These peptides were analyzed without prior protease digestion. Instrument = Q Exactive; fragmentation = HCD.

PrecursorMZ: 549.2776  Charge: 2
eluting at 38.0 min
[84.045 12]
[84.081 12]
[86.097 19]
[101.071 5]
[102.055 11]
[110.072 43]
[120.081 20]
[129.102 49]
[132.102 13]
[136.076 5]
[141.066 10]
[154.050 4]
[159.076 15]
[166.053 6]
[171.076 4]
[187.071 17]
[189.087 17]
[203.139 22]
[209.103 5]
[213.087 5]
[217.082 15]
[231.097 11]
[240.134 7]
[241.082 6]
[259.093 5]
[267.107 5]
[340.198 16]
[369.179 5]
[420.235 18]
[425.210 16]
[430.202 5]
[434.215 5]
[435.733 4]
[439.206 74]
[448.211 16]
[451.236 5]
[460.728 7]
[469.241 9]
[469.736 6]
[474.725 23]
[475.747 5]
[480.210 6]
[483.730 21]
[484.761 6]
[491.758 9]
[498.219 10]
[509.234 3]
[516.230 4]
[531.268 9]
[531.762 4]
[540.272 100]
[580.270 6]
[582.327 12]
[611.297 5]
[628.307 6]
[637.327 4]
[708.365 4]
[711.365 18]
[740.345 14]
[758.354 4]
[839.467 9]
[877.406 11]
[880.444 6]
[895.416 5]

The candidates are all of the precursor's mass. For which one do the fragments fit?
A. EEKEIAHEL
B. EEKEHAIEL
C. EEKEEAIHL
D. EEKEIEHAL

(D)
Match counts for b and y ions: 10 for A, 9 for B, 9 for C and 15 for D.

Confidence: confident
Ions assigned: [(84.045, "Imm-E-H2O"), (84.081, "Imm-K-NH3"), (86.097, "Imm-L/I"), (102.055, "a1"), (110.072, "Imm-H"), (132.102, "y1"), (203.139, "y2"), (209.103, "int(HA)"), (231.097, "a2"), (241.082, "b2-H2O"), (259.093, "b2"), (267.107, "int(EH)"), (340.198, "y3"), (369.179, "b3-H2O"), (420.235, "y7 2+"), (439.206, "b7-H2O 2+"), (448.211, "b7 2+"), (469.241, "y4"), (474.725, "b8-H2O 2+"), (475.747, "y8-H2O 2+"), (483.730, "b8 2+"), (484.761, "y8 2+"), (498.219, "b4-H2O"), (509.234, "int(EIEH)"), (516.230, "b4"), (540.272, "parent-H2O 2+"), (582.327, "y5"), (711.365, "y6"), (740.345, "b6-H2O"), (758.354, "b6"), (839.467, "y7"), (877.406, "b7-H2O"), (895.416, "b7")]